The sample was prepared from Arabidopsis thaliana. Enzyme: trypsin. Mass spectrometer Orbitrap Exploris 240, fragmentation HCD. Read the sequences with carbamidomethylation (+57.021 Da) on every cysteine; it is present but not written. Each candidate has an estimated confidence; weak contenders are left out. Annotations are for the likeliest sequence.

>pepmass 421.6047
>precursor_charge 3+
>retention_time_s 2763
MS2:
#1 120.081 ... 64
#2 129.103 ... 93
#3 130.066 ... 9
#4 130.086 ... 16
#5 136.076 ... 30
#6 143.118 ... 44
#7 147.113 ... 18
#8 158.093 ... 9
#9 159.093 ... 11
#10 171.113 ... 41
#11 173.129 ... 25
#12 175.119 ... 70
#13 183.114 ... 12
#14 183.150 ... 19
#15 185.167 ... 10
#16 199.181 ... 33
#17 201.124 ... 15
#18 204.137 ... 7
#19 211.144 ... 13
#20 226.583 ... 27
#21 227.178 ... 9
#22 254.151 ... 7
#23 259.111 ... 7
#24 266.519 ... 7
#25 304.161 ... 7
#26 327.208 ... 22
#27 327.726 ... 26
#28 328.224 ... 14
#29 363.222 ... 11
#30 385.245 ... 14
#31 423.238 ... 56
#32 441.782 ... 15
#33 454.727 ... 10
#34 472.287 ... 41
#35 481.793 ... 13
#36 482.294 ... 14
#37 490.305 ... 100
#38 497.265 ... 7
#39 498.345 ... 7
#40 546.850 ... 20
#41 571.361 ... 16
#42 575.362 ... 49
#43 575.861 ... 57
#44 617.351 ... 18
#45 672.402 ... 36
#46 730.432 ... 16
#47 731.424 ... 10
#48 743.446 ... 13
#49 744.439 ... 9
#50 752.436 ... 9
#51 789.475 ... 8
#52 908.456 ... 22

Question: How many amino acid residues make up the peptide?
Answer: Number of residues: 11.

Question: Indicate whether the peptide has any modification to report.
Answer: No.

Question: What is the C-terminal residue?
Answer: Arginine [R].

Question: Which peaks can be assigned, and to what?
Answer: y1 (175.119); y4 (498.345); y5(2+) (327.726); y6(2+) (385.245); y7(2+) (441.782); y8(2+) (490.305); y8(3+) (327.208); y9(2+) (546.850); y10(2+) (575.362); b2 (171.113); y1-17 (158.093); y6-17 (752.436); y8-17(2+) (481.793); a2 (143.118); y8-17(2+) 13C (482.294); y10(2+) 13C (575.861)

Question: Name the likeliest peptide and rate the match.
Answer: LGLPLDRPLLR
Estimated probability: 99%
Not ruled out: nothing close